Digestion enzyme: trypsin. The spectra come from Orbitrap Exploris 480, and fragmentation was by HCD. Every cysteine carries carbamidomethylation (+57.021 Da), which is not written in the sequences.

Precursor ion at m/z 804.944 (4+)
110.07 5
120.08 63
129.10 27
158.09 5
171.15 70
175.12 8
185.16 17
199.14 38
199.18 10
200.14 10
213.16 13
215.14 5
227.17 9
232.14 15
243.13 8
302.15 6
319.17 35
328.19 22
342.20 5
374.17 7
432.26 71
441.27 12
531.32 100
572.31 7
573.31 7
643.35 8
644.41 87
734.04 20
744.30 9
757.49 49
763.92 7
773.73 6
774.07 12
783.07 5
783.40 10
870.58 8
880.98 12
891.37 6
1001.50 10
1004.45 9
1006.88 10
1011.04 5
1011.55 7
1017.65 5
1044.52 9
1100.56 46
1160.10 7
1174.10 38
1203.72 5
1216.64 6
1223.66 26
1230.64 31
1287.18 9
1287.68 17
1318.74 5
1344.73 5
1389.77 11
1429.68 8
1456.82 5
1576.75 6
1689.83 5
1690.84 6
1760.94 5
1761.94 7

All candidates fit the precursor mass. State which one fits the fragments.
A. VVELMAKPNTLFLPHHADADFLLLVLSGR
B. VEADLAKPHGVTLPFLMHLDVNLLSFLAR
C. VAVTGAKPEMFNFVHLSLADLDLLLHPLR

Candidate A. Ion matches (b and y): 29 for A, 1 for B and 1 for C.

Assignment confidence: high, 99%
Fragment ions:
110.07 → immonium H
120.08 → immonium F
158.09 → y1-NH3
171.15 → a2
175.12 → y1
185.16 → LV-CO internal
199.14 → b2
199.18 → LL-CO internal
200.14 → AK internal
213.16 → LV internal
215.14 → TL internal
227.17 → LL internal
232.14 → y2
243.13 → EL internal
302.15 → y3-NH3
319.17 → y3
328.19 → b3
342.20 → VEL internal
374.17 → ELM internal
432.26 → y4
441.27 → b4
531.32 → y5
572.31 → b5
573.31 → PNTLF internal
643.35 → b6
644.41 → y6
734.04 → b20³⁺
757.49 → y7
763.92 → y14²⁺
783.07 → b21³⁺
783.40 → b21³⁺+i
870.58 → y8
880.98 → y16²⁺
1006.88 → y27³⁺
1017.65 → y9
1100.56 → b20²⁺
1174.10 → b21²⁺
1203.72 → y11
1223.66 → y22²⁺
1230.64 → b22²⁺
1287.18 → b23²⁺
1287.68 → b23²⁺+i
1318.74 → y12
1389.77 → y13
1456.82 → b13
1760.94 → y16
1761.94 → y16+i